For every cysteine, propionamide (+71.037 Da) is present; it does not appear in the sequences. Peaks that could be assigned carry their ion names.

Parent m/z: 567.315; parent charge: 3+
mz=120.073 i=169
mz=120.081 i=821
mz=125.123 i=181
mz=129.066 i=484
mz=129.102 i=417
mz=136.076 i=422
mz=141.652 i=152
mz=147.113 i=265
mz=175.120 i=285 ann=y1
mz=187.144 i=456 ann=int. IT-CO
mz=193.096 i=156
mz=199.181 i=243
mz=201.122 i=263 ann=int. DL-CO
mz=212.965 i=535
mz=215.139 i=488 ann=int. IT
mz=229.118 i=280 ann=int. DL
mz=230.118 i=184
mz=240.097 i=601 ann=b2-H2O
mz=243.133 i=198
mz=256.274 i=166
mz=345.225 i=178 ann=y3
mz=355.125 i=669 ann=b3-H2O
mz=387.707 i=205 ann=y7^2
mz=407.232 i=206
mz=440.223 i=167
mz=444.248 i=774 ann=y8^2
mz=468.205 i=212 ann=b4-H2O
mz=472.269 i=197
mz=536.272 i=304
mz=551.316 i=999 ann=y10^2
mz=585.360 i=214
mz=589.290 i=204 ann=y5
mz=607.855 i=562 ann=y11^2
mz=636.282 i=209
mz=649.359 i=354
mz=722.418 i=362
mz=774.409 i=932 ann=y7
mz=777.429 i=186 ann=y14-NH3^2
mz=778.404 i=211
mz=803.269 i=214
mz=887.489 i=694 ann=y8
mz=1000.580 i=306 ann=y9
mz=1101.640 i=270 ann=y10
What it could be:
1. EQDLITIIGKEDAVR [0.90]
Modified residues: none | Theoretical neutral mass: 1698.9152 Da | Protein: Vigilin (HDLBP, A0A3Q1NND0) | Residues: 770-784 | Residues the ladder does not order: E1-L4, G9-K10, E11-D12, A13-V14
Likely co-fragmented peptide: LPHDVVNFEIELM(ox)K (3+), giving 147.11: y1, 407.23: y3, 536.27: y4, 649.36: y5, 778.40: y6

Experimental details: The sample originates from Bos taurus. Recorded for this sample: strain: German Holstein; material: kidney cortex and medulla; medium: total mixed ration, 15% crude protein. The enzyme used for digestion was trypsin. Run on Q Exactive HF.